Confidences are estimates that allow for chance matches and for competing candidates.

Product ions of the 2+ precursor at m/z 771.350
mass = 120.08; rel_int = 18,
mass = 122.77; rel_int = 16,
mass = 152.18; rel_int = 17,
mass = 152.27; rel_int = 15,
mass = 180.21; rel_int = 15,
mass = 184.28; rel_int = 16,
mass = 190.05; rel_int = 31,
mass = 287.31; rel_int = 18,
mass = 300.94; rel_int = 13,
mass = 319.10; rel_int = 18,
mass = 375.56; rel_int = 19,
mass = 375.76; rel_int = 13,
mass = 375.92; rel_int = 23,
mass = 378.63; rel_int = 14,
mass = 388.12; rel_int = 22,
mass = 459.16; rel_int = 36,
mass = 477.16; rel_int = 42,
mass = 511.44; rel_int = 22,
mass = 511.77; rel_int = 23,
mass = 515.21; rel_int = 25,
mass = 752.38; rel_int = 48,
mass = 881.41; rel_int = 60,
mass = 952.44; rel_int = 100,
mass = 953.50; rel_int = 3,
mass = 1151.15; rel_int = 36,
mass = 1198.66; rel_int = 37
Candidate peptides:
* (ac)-M(ox)ESAIAEGGASRFSA [0.90]
Modifications: acetylation on the N-terminus and oxidation on M1
Formula: C63H100N18O25S
Bond coverage: 6 of 14
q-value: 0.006
From protein: Eukaryotic translation initiation factor 4 gamma 2 (EIF4G2, P78344)
Protein positions: 1-15
Protein's organism: Homo sapiens
Neutral mass: 1540.685 Da
Peak annotations:
752.38 → y8
881.41 → y9
952.44 → y10
190.05 → b1
319.10 → b2
477.16 → b4
388.12 → b3-H2O
459.16 → b4-H2O
120.08 → immonium F

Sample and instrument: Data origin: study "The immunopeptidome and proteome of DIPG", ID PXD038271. The specimen is from Homo sapiens. Experimental condition: strain: SU-DIPG38; material: cultured cells; health: diffuse intrinsic pontine glioma; medium: tumor stem medium; extract: HLA-A2 peptide pull-down (BB7.2); method: Q Exactive Plus, nanoLC-MS/MS DDA. Proteolytic digestion was not part of the sample preparation.